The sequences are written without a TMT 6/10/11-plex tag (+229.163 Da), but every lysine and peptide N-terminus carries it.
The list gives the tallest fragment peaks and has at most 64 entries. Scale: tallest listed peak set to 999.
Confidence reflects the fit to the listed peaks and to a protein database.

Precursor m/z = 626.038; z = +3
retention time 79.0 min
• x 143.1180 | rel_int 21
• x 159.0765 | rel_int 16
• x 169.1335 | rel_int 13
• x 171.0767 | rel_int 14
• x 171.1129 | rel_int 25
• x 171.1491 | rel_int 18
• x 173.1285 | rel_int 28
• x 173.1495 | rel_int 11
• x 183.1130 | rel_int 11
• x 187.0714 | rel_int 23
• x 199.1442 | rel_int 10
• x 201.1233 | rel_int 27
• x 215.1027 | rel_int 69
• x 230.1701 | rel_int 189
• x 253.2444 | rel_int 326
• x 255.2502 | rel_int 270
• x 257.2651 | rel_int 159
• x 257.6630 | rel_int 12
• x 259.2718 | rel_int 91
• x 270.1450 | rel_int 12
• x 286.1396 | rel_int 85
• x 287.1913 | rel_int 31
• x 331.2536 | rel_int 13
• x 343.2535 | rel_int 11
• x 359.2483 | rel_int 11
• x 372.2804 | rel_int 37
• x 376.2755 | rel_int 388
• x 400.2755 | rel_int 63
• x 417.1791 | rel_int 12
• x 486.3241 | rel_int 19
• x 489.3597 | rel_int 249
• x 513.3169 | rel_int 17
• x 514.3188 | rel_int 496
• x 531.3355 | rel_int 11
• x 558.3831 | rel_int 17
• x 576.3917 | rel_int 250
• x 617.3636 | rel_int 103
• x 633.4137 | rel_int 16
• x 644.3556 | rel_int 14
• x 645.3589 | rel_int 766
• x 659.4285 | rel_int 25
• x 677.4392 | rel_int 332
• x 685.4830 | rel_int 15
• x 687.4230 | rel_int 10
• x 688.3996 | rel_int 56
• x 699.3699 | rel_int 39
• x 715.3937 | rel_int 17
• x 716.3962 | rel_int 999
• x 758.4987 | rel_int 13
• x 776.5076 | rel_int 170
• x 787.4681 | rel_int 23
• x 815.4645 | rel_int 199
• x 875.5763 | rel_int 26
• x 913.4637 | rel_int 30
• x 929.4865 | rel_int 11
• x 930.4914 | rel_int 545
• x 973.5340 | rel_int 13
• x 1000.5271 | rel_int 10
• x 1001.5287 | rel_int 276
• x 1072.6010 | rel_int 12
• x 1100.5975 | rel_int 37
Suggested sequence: GINMAVDAVVTSLK
Confidence: confident
Molecular formula: C77[13C]8H148N18[15N]2O24S
Matched intensity: 85%
Cleavages seen: 13 of 13
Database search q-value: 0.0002
Stretches of unproven order: none
Ions assigned:
• x 143.1180 | rel_int 21 | label int AV-CO
• x 159.0765 | rel_int 16 | label int DA-CO
• x 169.1335 | rel_int 13 | label n/a
• x 171.0767 | rel_int 14 | label n/a
• x 171.1129 | rel_int 25 | label int AV
• x 171.1491 | rel_int 18 | label int VV-CO
• x 173.1285 | rel_int 28 | label int VT-CO
• x 173.1495 | rel_int 11 | label n/a
• x 183.1130 | rel_int 11 | label int VT-H2O
• x 187.0714 | rel_int 23 | label int DA
• x 199.1442 | rel_int 10 | label int VV
• x 201.1233 | rel_int 27 | label int VT
• x 215.1027 | rel_int 69 | label int VD
• x 230.1701 | rel_int 189 | label cleaved tag
• x 253.2444 | rel_int 326 | label n/a
• x 255.2502 | rel_int 270 | label n/a
• x 257.2651 | rel_int 159 | label n/a
• x 257.6630 | rel_int 12 | label n/a
• x 259.2718 | rel_int 91 | label n/a
• x 270.1450 | rel_int 12 | label n/a
• x 286.1396 | rel_int 85 | label int AVD
• x 287.1913 | rel_int 31 | label b1
• x 331.2536 | rel_int 13 | label n/a
• x 343.2535 | rel_int 11 | label n/a
• x 359.2483 | rel_int 11 | label y1-NH3
• x 372.2804 | rel_int 37 | label a2
• x 376.2755 | rel_int 388 | label y1
• x 400.2755 | rel_int 63 | label b2
• x 417.1791 | rel_int 12 | label int MAVD
• x 486.3241 | rel_int 19 | label a3
• x 489.3597 | rel_int 249 | label y2
• x 513.3169 | rel_int 17 | label n/a
• x 514.3188 | rel_int 496 | label b3
• x 531.3355 | rel_int 11 | label n/a
• x 558.3831 | rel_int 17 | label y3-H2O
• x 576.3917 | rel_int 250 | label y3
• x 617.3636 | rel_int 103 | label a4
• x 633.4137 | rel_int 16 | label n/a
• x 644.3556 | rel_int 14 | label n/a
• x 645.3589 | rel_int 766 | label b4
• x 659.4285 | rel_int 25 | label y4-H2O
• x 677.4392 | rel_int 332 | label y4
• x 685.4830 | rel_int 15 | label n/a
• x 687.4230 | rel_int 10 | label n/a
• x 688.3996 | rel_int 56 | label a5
• x 699.3699 | rel_int 39 | label b5-NH3
• x 715.3937 | rel_int 17 | label n/a
• x 716.3962 | rel_int 999 | label b5
• x 758.4987 | rel_int 13 | label y5-H2O
• x 776.5076 | rel_int 170 | label y5
• x 787.4681 | rel_int 23 | label a6
• x 815.4645 | rel_int 199 | label b6
• x 875.5763 | rel_int 26 | label y6
• x 913.4637 | rel_int 30 | label b7-NH3
• x 929.4865 | rel_int 11 | label n/a
• x 930.4914 | rel_int 545 | label b7
• x 973.5340 | rel_int 13 | label a8
• x 1000.5271 | rel_int 10 | label n/a
• x 1001.5287 | rel_int 276 | label b8
• x 1072.6010 | rel_int 12 | label a9
• x 1100.5975 | rel_int 37 | label b9

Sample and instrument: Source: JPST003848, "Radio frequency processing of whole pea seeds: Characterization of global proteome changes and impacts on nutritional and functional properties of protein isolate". The sample originates from Lathyrus oleraceus subsp. oleraceus. Experimental condition: material: seed protein isolate. Digestion enzyme: trypsin. The instrument was Q Exactive.